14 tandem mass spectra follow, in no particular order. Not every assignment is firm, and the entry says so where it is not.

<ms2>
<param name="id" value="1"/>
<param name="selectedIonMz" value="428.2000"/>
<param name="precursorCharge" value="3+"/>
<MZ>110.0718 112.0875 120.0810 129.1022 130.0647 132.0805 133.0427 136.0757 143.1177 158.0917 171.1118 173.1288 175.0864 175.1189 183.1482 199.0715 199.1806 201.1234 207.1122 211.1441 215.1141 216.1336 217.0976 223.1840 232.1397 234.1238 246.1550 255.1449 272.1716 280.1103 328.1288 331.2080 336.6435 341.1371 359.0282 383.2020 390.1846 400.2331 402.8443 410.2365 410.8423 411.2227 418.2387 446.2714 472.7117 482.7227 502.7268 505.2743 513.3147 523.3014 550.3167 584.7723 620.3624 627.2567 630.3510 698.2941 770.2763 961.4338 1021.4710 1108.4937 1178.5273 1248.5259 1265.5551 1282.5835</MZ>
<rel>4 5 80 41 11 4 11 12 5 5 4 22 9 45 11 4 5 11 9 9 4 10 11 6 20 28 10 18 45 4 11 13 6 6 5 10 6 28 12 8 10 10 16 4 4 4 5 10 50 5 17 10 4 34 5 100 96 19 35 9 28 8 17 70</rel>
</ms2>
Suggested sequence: NFGIGQDIQPR with a calcium ion in place of two protons (+37.947 Da); the site is not settled [0.90]
Peak annotations: 112.0875 = R-NH3 immonium, 120.0810 = F immonium, 143.1177 = int. GI-CO, 158.0917 = y1-NH3, 171.1118 = int. GI, 175.1189 = y1, 234.1238 = a2, 255.1449 = y2-NH3, 272.1716 = y2, 383.2020 = y3-NH3, 390.1846 = y10^3, 400.2331 = y3, 482.7227 = y8^2, 502.7268 = y9-NH3^2, 513.3147 = y4, 584.7723 = y10^2, 770.2763 = b7, 1021.4710 = y9, 1282.5835 = prec

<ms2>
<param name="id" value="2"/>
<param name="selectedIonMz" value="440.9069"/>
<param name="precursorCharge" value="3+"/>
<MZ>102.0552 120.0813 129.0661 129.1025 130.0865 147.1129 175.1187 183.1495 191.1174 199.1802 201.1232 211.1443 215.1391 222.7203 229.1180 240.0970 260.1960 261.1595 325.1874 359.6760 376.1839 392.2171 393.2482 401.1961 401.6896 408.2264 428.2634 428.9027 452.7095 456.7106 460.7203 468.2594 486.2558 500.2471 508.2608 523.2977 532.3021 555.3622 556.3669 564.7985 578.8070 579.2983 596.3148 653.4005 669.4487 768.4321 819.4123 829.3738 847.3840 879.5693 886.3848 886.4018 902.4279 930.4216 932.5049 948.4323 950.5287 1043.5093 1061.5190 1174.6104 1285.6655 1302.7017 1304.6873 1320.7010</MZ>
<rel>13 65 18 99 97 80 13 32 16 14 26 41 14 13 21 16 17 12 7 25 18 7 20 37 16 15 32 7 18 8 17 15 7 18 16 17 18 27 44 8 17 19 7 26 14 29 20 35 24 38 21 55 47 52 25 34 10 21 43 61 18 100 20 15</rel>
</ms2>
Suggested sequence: EQILVPETLLK and a calcium ion in place of two protons (+37.947 Da), position not fixed by the fragments [0.90]
Peak annotations: 102.0552 = a1, 129.1025 = y1-H2O, 130.0865 = y1-NH3, 147.1129 = y1, 240.0970 = b2-H2O, 260.1960 = y2, 523.2977 = y9-H2O^2, 532.3021 = y9^2, 829.3738 = b7-H2O, 847.3840 = b7, 930.4216 = b8-H2O, 932.5049 = y8-H2O, 948.4323 = b8, 950.5287 = y8, 1043.5093 = b9-H2O, 1061.5190 = b9, 1174.6104 = b10, 1320.7010 = prec

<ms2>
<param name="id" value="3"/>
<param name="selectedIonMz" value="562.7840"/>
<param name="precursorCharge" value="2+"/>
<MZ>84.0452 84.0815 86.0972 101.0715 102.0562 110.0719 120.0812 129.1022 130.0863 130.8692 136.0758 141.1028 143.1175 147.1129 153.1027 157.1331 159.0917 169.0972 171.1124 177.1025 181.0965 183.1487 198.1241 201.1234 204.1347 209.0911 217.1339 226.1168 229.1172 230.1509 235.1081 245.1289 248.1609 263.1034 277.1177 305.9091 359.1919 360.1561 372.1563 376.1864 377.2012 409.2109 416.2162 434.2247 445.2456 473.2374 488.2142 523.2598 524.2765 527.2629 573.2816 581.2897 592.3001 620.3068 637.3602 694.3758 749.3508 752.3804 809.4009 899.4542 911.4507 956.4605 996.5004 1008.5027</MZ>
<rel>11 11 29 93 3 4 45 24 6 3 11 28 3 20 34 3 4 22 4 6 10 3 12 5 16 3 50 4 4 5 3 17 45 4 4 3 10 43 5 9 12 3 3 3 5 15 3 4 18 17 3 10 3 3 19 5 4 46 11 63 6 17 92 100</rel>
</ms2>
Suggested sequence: [Carbamidomethyl]-APFDLFETK [0.75]
Peak annotations: 84.0452 = E-H2O immonium, 84.0815 = K-NH3 immonium, 86.0972 = L/I immonium, 101.0715 = a1, 102.0562 = E immonium, 120.0812 = F immonium, 129.1022 = y1-H2O, 130.0863 = y1-NH3, 147.1129 = y1, 198.1241 = a2, 201.1234 = int. DL-CO, 217.1339 = int. PF-CO, 226.1168 = b2, 229.1172 = int. DL, 230.1509 = y2-H2O, 235.1081 = int. FD-CO, 245.1289 = int. PF, 248.1609 = y2, 263.1034 = int. FD, 277.1177 = int. FE, 359.1919 = y3-H2O, 360.1561 = int. PFD, 376.1864 = int. FDL, 377.2012 = y3, 473.2374 = int. PFDL, 488.2142 = b4, 524.2765 = y4, 620.3068 = int. PFDLF, 637.3602 = y5, 749.3508 = int. PFDLFE, 752.3804 = y6, 899.4542 = y7, 996.5004 = y8

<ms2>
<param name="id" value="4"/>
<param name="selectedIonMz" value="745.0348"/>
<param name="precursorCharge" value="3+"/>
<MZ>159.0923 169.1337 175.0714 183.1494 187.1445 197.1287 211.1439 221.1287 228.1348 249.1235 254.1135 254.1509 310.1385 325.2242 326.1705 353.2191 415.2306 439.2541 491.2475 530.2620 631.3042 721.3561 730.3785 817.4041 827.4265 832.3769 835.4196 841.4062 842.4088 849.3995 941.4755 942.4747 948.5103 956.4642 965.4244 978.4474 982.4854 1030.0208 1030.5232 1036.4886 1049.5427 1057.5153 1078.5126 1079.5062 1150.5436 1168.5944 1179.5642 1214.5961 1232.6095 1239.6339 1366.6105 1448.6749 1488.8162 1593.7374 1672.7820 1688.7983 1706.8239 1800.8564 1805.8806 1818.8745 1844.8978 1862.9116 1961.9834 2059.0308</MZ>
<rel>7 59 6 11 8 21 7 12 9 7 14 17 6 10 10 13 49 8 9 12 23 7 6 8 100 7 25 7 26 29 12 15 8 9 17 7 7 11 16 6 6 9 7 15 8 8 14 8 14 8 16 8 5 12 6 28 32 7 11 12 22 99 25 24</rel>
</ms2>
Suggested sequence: SSPVGVINLSEATEPVTDGPNK with a sodium ion in place of a proton (+21.982 Da) (unlocalised) [0.90]
Peak annotations: 169.1337 = int. PV-CO, 175.0714 = b2, 197.1287 = int. PV, 228.1348 = int. IN, 254.1135 = b3-H2O, 254.1509 = int. PVG, 326.1705 = int. EPV, 353.2191 = int. PVGV, 415.2306 = y4, 530.2620 = y5, 631.3042 = y6, 730.3785 = y7, 827.4265 = y8, 956.4642 = y9, 1030.0208 = y20^2, 1030.5232 = y20^2 13C, 1057.5153 = y10, 1366.6105 = y13, 1593.7374 = y15, 1688.7983 = y16-H2O, 1706.8239 = y16, 1800.8564 = b18-H2O, 1805.8806 = y17, 1818.8745 = b18, 1844.8978 = y18-H2O, 1862.9116 = y18, 1961.9834 = y19, 2059.0308 = y20

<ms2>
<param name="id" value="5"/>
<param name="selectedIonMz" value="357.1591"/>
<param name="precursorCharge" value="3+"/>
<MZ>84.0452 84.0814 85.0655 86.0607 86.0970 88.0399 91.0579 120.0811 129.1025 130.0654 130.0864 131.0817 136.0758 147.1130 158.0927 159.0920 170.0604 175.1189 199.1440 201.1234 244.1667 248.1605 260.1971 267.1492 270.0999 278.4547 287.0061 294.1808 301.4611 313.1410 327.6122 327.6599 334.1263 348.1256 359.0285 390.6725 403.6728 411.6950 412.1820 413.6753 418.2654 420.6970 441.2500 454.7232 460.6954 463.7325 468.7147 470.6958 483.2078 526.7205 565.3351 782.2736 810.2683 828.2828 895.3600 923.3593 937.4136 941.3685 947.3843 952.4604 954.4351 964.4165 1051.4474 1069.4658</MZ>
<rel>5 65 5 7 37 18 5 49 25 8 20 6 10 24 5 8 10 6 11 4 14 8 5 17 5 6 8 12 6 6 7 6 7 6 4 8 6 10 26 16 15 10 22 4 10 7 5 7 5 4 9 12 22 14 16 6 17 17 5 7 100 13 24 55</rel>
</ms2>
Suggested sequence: DNWVEQLK with a calcium ion in place of two protons (+37.947 Da) (unlocalised) [0.90]
Peak annotations: 84.0452 = Q-NH3 immonium, 84.0814 = K-NH3 immonium, 86.0970 = L/I immonium, 88.0399 = a1, 129.1025 = y1-H2O, 130.0864 = y1-NH3, 147.1130 = y1, 159.0920 = W immonium, 260.1971 = y2, 327.6599 = y5^2, 411.6950 = y6-H2O^2, 412.1820 = y6-NH3^2, 420.6970 = y6^2, 468.7147 = y7-H2O^2, 782.2736 = a6, 810.2683 = b6, 895.3600 = a7, 923.3593 = b7, 937.4136 = y7-NH3, 954.4351 = y7, 1069.4658 = prec

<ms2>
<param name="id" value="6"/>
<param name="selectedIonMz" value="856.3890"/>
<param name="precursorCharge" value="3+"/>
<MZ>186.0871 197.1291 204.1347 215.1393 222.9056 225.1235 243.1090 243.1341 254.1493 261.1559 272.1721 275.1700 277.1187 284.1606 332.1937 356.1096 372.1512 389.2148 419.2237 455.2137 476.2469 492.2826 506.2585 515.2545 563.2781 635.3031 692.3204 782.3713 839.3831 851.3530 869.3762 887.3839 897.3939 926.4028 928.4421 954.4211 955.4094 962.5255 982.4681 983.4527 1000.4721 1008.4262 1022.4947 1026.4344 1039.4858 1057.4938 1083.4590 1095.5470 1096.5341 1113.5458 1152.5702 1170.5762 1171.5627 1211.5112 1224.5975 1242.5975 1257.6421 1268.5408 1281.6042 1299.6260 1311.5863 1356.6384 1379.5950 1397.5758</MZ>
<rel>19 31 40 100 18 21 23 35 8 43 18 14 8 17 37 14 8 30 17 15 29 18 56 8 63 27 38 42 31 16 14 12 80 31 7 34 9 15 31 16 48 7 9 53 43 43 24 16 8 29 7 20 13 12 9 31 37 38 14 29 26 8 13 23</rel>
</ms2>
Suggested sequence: no confident match

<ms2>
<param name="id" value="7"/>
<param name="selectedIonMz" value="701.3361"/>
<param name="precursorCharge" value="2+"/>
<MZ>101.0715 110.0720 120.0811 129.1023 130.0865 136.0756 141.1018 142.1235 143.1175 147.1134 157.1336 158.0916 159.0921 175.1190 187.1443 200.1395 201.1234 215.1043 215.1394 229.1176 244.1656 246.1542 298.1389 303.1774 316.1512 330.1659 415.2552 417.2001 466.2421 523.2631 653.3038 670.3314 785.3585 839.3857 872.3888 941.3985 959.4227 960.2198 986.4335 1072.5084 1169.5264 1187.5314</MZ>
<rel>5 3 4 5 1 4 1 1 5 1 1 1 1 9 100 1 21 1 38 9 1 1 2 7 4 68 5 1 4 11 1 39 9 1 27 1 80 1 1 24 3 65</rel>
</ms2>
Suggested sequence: TLDISSDFGYGAR [0.99]
Peak annotations: 120.0811 = F immonium, 136.0756 = Y immonium, 158.0916 = y1-NH3, 175.1190 = y1, 187.1443 = a2, 201.1234 = int. IS, 215.1394 = b2, 229.1176 = int. LD, 246.1542 = y2, 298.1389 = int. DIS-H2O, 303.1774 = y3, 316.1512 = int. DIS, 330.1659 = b3, 466.2421 = y4, 523.2631 = y5, 653.3038 = y6-NH3, 670.3314 = y6, 785.3585 = y7, 872.3888 = y8, 959.4227 = y9, 1072.5084 = y10, 1169.5264 = y11-H2O, 1187.5314 = y11

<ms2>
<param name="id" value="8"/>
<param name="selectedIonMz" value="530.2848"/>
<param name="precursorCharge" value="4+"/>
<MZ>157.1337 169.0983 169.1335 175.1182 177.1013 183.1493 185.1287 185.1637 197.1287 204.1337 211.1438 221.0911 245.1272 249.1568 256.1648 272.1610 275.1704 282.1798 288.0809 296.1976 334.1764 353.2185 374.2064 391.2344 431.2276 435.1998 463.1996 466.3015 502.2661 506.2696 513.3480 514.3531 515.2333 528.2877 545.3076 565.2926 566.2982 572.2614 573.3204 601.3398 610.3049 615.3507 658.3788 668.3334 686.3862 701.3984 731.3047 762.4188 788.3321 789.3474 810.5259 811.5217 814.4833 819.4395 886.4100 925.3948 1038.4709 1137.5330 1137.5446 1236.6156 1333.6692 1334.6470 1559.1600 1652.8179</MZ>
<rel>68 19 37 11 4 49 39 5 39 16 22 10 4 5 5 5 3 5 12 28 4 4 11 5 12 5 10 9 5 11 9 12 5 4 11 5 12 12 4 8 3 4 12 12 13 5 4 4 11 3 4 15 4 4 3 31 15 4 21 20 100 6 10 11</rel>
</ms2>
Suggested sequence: unidentified

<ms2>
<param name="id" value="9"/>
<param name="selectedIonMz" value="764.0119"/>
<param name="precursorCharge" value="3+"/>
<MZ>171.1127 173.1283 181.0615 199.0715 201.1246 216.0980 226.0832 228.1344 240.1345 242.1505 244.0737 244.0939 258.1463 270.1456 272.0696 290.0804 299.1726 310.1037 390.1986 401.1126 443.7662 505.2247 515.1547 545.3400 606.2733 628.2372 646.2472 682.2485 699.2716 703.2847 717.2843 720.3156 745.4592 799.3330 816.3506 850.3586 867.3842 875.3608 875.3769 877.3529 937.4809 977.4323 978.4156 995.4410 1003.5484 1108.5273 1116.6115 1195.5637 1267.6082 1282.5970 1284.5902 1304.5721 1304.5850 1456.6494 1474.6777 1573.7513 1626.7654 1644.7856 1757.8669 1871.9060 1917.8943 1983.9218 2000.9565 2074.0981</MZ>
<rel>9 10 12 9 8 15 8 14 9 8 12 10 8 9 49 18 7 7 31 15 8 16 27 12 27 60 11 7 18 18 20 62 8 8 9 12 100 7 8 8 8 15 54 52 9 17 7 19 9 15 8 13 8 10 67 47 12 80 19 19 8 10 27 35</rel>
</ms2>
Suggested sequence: no peptide assigned

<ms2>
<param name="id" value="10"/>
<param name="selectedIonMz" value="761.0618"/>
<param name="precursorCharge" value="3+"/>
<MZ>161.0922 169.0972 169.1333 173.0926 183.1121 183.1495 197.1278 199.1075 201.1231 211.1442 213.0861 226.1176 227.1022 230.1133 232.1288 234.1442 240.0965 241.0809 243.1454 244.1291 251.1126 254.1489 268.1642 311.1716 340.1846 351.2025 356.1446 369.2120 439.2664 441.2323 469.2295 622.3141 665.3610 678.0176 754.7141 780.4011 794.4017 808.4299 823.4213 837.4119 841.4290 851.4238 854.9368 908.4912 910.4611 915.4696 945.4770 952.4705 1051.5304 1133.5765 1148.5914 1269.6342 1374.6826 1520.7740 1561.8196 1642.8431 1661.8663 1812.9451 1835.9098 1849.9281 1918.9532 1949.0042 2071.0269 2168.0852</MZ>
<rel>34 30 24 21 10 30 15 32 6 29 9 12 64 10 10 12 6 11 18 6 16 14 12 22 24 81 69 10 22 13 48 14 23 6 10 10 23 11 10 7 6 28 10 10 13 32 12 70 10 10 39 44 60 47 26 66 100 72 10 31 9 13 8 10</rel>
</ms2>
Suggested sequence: none found

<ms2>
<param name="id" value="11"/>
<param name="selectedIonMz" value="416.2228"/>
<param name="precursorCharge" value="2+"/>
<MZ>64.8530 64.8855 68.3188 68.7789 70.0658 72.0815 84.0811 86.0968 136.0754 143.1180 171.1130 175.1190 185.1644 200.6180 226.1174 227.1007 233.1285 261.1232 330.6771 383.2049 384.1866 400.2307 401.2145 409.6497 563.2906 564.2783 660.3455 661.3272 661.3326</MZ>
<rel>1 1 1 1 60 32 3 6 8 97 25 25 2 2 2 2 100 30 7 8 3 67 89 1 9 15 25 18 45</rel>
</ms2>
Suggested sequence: AVPYPQ[Deamidated]R [0.90]
Peak annotations: 70.0658 = P immonium, 72.0815 = V immonium, 136.0754 = Y immonium, 143.1180 = a2, 171.1130 = b2, 175.1190 = y1, 227.1007 = int. PQ[Deamidated], 233.1285 = int. PY-CO, 261.1232 = int. PY, 383.2049 = y3-H2O, 384.1866 = y3-NH3, 401.2145 = y3, 564.2783 = y4, 661.3326 = y5

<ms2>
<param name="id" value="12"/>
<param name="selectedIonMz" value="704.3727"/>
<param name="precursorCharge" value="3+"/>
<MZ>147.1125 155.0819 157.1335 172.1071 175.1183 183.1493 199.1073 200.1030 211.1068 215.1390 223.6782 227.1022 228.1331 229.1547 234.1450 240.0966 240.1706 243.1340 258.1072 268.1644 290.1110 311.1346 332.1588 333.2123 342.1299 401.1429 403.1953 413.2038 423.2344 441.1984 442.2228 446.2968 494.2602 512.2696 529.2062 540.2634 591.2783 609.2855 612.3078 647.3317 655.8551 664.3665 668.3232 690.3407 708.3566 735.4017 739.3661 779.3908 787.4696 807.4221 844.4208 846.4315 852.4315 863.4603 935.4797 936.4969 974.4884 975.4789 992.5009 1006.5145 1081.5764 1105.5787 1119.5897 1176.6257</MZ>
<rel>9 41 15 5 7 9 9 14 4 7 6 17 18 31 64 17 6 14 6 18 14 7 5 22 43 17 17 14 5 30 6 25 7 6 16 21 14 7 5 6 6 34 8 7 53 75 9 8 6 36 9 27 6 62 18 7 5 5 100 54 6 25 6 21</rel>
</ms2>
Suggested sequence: GPLPEDVVQALEQAW[Dioxidation]LVSK [0.90]
Peak annotations: 147.1125 = y1, 155.0819 = b2, 172.1071 = int. QA-CO, 199.1073 = int. PE-CO, 200.1030 = int. QA, 215.1390 = y4-NH3^2, 227.1022 = int. PE, 228.1331 = int. VQ, 234.1450 = y2, 240.0966 = int. EQ-H2O, 240.1706 = a3, 243.1340 = int. LE, 258.1072 = int. EQ, 268.1644 = b3, 290.1110 = int. AW[Dioxidation], 332.1588 = int. W[Dioxidation]L, 333.2123 = y3, 342.1299 = int. PED, 403.1953 = int. AW[Dioxidation]L, 441.1984 = int. PEDV, 446.2968 = y4, 494.2602 = b5, 540.2634 = int. PEDVV, 591.2783 = b6-H2O, 609.2855 = b6, 647.3317 = y5-NH3, 664.3665 = y5, 668.3232 = int. PEDVVQ, 690.3407 = b7-H2O, 708.3566 = b7, 735.4017 = y6, 807.4221 = b8, 846.4315 = y7-NH3, 863.4603 = y7, 935.4797 = b9, 974.4884 = y8-H2O, 975.4789 = y8-NH3, 992.5009 = y8, 1006.5145 = b10, 1105.5787 = y9, 1176.6257 = y10

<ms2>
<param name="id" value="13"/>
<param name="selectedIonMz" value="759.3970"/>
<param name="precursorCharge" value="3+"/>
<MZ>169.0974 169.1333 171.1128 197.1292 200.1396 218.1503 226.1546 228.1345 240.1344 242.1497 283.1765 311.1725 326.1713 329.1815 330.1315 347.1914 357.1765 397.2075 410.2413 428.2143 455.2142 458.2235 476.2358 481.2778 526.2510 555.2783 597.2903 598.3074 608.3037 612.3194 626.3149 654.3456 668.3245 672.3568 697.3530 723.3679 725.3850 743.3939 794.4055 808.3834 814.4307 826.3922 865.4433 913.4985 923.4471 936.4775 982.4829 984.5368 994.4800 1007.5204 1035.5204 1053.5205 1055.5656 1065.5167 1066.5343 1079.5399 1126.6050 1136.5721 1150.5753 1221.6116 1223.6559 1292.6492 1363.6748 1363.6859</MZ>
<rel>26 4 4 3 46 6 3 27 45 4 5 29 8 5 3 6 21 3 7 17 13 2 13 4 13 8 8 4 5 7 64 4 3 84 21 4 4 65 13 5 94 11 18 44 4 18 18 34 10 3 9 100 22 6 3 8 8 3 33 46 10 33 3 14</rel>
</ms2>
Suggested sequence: [Carbamidomethyl]-AVEAPKEEAAPAAAVAAPVEEAK [0.70]
Peak annotations: 169.0974 = int. AP, 169.1333 = int. PV-CO, 171.1128 = int. AV, 197.1292 = int. PV, 200.1396 = a2, 218.1503 = y2, 226.1546 = int. PK, 228.1345 = b2, 240.1344 = int. AAP, 242.1497 = int. AAV, 311.1725 = int. AAPA, 326.1713 = int. PVE, 329.1815 = a3, 330.1315 = int. EEA, 347.1914 = y3, 357.1765 = b3, 397.2075 = int. VEAP, 410.2413 = int. PAAAV, 428.2143 = b4, 455.2142 = int. PVEE, 458.2235 = y4-H2O, 476.2358 = y4, 481.2778 = int. PAAAVA, 526.2510 = int. PVEEA, 555.2783 = int. PKEEA, 626.3149 = int. PKEEAA, 654.3456 = y6-H2O, 672.3568 = y6, 723.3679 = b15-NH3^2, 725.3850 = y7-H2O, 743.3939 = y7, 794.4055 = b17-NH3^2, 814.4307 = y8, 913.4985 = y9, 982.4829 = b9, 984.5368 = y10, 1035.5204 = b10-H2O, 1053.5205 = b10, 1055.5656 = y11, 1126.6050 = y12, 1150.5753 = b11, 1221.6116 = b12, 1223.6559 = y13, 1292.6492 = b13, 1363.6859 = b14

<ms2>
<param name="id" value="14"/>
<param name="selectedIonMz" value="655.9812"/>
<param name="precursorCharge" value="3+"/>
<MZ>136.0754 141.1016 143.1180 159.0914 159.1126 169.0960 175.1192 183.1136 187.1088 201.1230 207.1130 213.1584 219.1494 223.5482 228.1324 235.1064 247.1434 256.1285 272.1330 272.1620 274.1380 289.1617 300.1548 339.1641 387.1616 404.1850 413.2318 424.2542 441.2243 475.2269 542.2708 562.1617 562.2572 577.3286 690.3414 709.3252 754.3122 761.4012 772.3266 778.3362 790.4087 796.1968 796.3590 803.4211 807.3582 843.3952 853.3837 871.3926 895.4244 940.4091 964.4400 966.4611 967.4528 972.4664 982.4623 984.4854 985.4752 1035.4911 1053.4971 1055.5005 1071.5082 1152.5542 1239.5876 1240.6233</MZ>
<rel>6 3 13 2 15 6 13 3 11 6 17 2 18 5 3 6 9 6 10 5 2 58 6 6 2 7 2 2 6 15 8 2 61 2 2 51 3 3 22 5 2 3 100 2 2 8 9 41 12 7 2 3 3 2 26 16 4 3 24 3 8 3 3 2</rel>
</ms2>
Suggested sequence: FVGHTN[Deamidated]DVLSVSFSADNR [0.98]
Peak annotations: 159.1126 = int. SV-CO, 169.0960 = int. SV-H2O, 175.1192 = y1, 183.1136 = int. LS-H2O, 187.1088 = int. SV, 201.1230 = int. LS, 207.1130 = int. SF-CO, 213.1584 = int. VL, 219.1494 = a2, 235.1064 = int. SF, 247.1434 = b2, 256.1285 = int. SVS-H2O, 272.1330 = y2-NH3, 274.1380 = int. SVS, 289.1617 = y2, 387.1616 = y3-NH3, 404.1850 = y3, 413.2318 = a4, 441.2243 = b4, 475.2269 = y4, 542.2708 = b5, 562.2572 = y5, 709.3252 = y6, 754.3122 = b7-H2O, 772.3266 = b7, 796.3590 = y7, 843.3952 = a8, 853.3837 = b8-H2O, 871.3926 = b8, 895.4244 = y8, 964.4400 = y9-H2O, 966.4611 = b9-H2O, 967.4528 = b9-NH3, 982.4623 = y9, 984.4854 = b9, 1053.4971 = b10-H2O, 1071.5082 = b10, 1239.5876 = b12-H2O

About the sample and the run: The sample analysed here came from Verticillium dahliae JR2. The protease here was trypsin. MS used: Q Exactive HF. Fragments with a clear isotope pattern were recalculated as singly charged ions.